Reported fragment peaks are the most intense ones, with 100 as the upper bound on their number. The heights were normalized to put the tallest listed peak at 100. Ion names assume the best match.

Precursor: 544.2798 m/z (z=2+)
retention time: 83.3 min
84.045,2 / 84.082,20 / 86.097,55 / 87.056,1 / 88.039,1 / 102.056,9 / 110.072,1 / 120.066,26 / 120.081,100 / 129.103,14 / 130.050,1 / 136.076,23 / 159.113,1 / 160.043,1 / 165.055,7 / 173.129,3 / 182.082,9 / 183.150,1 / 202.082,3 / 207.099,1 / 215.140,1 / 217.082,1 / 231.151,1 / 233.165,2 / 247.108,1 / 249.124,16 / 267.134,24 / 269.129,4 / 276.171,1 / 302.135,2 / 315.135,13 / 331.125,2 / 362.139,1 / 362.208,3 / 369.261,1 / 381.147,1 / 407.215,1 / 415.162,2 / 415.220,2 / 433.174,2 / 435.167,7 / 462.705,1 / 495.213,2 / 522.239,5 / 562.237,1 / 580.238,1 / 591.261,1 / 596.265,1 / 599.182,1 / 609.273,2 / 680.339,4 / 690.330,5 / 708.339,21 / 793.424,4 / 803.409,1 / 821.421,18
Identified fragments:
84.082 → imm K-NH3
86.097 → imm L/I
88.039 → imm D
102.056 → y1-H2O
120.066 → y1
120.081 → imm F
249.124 → y2-H2O
267.134 → y2
276.171 → b2
302.135 → DSV internal
362.208 → y3-H2O
407.215 → b3
415.220 → DSVI internal
433.174 → MDSV internal
522.239 → b4
591.261 → b5-H2O
609.273 → b5
690.330 → b6-H2O
708.339 → b6
793.424 → a7
803.409 → b7-H2O
821.421 → b7
Top candidate: KFMDSVIFT
Conf.: very high
Next best: n/a
Modifications: none
Elemental formula: C51H78N10O14S
Bond coverage: 7 of 8
From protein: Ras GTPase-activating-like protein IQGAP1 (IQGAP1, P46940)
Location: 1000-1008
Species: Homo sapiens
Measured neutral mass: 1086.545 Da

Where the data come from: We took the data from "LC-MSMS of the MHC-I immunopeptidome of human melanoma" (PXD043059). Organism of origin: Homo sapiens. Digestion protocol: none (no protease). The experiment used orbitrap as its mass spectrometer.